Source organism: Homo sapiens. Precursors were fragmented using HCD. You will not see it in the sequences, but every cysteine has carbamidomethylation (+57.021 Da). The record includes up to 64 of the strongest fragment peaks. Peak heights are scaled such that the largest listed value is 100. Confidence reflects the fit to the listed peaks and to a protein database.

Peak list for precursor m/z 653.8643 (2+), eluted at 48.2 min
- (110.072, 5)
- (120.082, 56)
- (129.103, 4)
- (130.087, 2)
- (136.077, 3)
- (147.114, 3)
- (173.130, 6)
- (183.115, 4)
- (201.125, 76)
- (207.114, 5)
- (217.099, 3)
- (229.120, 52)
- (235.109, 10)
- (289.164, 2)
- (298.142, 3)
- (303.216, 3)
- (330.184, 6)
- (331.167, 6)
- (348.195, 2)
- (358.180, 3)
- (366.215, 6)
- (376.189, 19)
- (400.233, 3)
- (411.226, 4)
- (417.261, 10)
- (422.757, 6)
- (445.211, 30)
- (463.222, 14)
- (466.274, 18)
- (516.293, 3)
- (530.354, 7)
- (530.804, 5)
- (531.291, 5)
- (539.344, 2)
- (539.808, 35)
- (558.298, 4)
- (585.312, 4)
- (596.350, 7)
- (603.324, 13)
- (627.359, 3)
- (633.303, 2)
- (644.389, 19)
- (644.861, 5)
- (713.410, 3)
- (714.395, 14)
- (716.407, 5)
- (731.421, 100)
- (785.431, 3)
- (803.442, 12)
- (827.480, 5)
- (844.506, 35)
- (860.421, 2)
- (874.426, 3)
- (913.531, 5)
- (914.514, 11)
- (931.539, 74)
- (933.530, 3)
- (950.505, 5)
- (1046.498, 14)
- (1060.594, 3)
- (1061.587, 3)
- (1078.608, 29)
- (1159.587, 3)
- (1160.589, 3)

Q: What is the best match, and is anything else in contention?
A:
  DLFSISNINRK - very high

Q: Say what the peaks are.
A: 147.114 is y1, 303.216 is y2, 417.261 is y3, 644.389 is y5, 731.421 is y6, 366.215 is y6^2+, 844.506 is y7, 422.757 is y7^2+, 931.539 is y8, 466.274 is y8^2+, 1078.608 is y9, 539.808 is y9^2+, 596.350 is y10^2+, 229.120 is b2, 376.189 is b3, 463.222 is b4, 129.103 is y1-H2O, 130.087 is y1-NH3, 400.233 is y3-NH3, 627.359 is y5-NH3, 713.410 is y6-H2O, 714.395 is y6-NH3, 827.480 is y7-NH3, 913.531 is y8-H2O, 914.514 is y8-NH3, 1060.594 is y9-H2O, 1061.587 is y9-NH3, 530.804 is y9-H2O^2+, 531.291 is y9-NH3^2+, 358.180 is b3-H2O, 445.211 is b4-H2O, 558.298 is b5-H2O, 201.125 is a2, 348.195 is a3, 644.861 is prec-H2O^2+, 207.114 is internal FS-CO, 217.099 is internal FS-H2O, 235.109 is internal FS, 120.082 is Imm-F

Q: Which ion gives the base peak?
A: m/z 731.421: y6, the last 6 residues (SNINRK), charge 1+.

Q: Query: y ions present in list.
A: y1, y2, y3, y5, y6, y7, y8, y9 and y10.

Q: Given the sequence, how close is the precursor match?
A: The calculated m/z equals 653.8593; accordingly, the error equals +7.6 ppm.